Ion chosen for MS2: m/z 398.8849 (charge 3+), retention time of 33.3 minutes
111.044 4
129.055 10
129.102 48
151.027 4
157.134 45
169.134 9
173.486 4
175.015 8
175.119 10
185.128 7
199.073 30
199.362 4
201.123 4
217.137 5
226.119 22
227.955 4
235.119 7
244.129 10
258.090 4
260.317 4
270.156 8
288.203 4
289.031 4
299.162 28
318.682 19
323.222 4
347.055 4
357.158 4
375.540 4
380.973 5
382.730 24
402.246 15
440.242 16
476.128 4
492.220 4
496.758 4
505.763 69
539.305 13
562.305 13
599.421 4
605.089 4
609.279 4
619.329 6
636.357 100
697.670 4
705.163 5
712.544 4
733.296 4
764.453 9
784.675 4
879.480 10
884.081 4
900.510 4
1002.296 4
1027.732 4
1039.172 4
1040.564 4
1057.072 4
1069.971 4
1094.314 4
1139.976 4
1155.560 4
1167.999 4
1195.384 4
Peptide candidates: {"ALMDKPHNIR": "99%"}
Theoretical neutral mass: 1193.6339 Da
Precursor error: -0.9 ppm
Cleavages seen: 9 of 9
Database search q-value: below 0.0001
Protein: Elongation factor Tu, chloroplastic (CHLRE_12g516200v5, A8JHX9)
Protein positions: 11-20
Organism: Chlamydomonas reinhardtii
Residues the ladder does not order: none
Assignments: 636.357 = y5; 505.763 = y8++; 157.134 = a2; 382.730 = y6++; 318.682 = y5++; 440.242 = y7++; 402.246 = y3; 539.305 = y4; 562.305 = y9++; 175.119 = y1; 244.129 = internal DK; 879.480 = y7; 764.453 = y6; 270.156 = y4++; 185.128 = b2; 235.119 = internal PH; 619.329 = y5-NH3; 288.203 = y2; 496.758 = y8-H2O++

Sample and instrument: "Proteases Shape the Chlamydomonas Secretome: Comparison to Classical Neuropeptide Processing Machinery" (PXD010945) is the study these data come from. The biological source of the sample is Chlamydomonas reinhardtii. Sample conditions: material: soluble secretome of mating gametes; extract: SDS-PAGE gel slice, tryptic digest. The proteins underwent trypsin digestion. Recorded on Orbitrap Fusion.